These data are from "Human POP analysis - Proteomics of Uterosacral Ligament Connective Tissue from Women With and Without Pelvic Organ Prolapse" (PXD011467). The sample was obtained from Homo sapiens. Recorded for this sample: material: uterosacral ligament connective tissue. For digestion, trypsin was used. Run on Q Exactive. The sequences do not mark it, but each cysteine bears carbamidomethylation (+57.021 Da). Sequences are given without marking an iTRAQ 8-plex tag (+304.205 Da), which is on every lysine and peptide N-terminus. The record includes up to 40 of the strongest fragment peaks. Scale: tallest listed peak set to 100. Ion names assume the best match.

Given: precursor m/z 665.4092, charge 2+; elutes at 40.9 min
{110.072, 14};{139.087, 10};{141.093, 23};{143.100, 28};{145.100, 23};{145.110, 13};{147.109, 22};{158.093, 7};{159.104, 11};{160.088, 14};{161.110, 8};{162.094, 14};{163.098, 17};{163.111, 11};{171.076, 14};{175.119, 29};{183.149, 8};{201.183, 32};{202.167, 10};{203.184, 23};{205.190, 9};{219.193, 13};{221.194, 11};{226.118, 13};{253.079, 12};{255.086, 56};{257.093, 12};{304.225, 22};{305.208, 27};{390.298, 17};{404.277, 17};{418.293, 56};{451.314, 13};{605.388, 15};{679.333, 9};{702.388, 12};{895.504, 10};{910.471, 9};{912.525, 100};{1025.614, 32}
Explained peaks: y1+ = 175.119, y6+ = 702.388, y8+ = 912.525, b1+ = 418.293, y1-NH3+ = 158.093, y8-NH3+ = 895.504, b7-NH3+ = 1025.614, a1+ = 390.298
Best hit: LPIGTQQIR [0.90]
Theoretical neutral mass: 1328.8083 Da
Error: -3.3 ppm
Bonds covered: 3 of 8
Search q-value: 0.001
Precursor neutral mass: 1328.804 Da
Stretches of unproven order: P2-I3, G4-I8